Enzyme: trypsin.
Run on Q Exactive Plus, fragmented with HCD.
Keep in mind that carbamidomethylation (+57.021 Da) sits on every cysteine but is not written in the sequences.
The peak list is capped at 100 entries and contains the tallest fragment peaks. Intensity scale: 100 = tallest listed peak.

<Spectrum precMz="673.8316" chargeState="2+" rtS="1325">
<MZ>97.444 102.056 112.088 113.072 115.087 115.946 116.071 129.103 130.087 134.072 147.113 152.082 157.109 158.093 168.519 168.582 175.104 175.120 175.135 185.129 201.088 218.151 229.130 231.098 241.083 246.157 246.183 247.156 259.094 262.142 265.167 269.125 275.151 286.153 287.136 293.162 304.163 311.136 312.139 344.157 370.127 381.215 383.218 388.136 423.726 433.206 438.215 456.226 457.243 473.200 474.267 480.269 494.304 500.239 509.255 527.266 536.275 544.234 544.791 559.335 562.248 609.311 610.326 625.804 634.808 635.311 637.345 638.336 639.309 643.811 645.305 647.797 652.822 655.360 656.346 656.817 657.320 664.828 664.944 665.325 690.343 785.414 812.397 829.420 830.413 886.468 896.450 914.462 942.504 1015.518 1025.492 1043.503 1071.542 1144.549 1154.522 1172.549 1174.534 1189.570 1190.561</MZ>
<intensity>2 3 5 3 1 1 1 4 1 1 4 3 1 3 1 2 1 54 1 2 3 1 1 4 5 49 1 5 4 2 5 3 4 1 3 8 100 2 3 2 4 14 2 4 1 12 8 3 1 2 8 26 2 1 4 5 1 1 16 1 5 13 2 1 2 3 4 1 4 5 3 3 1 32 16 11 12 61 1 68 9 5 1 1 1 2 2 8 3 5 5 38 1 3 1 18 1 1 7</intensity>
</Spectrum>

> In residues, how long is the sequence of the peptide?
The peptide has 10 residues.

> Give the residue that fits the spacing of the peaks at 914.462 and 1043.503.
The spacing of 129.041 matches glutamate (E), whose residue mass is 129.043.

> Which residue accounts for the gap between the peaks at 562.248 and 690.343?
The two peaks differ by 128.095; this matches lysine (K), residue mass 128.095.

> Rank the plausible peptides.
1. EEELRKEEER: 0.99

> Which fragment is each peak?
y1 at 175.12, y2 at 304.16, y3 at 433.21, y4 at 562.25, y5 at 690.34, y6++ at 423.73, y7++ at 480.27, y8++ at 544.79, y9++ at 609.31, b2 at 259.09, b3 at 388.14, b5 at 657.32, b6 at 785.41, b7 at 914.46, b8 at 1043.50, b9 at 1172.55, y1-H2O at 157.11, y1-NH3 at 158.09, y2-H2O at 286.15, y2-NH3 at 287.14, y4-H2O at 544.23, y6-NH3 at 829.42, y7-NH3 at 942.50, y8-NH3 at 1071.54, y8-NH3++ at 536.28, b2-H2O at 241.08, b3-H2O at 370.13, b5-H2O at 639.31, b7-H2O at 896.45, b8-H2O at 1025.49, a1 at 102.06, a2 at 231.10, a7 at 886.47, a9 at 1144.55, parent-H2O++ at 664.83, parent-NH3++ at 665.33, imm R-NH3 at 112.09

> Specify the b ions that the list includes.
b2, b3, b5, b6, b7, b8 and b9.

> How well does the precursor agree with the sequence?
The computed m/z is 673.8310; the error is therefore +0.9 ppm.

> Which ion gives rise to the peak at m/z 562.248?
The peak at m/z 562.248 is assigned to y4, which represents the last 4 residues (EEER), charge 1+.

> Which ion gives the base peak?
m/z 304.163 corresponds to y2, i.e. the last 2 residues (ER), charge 1+.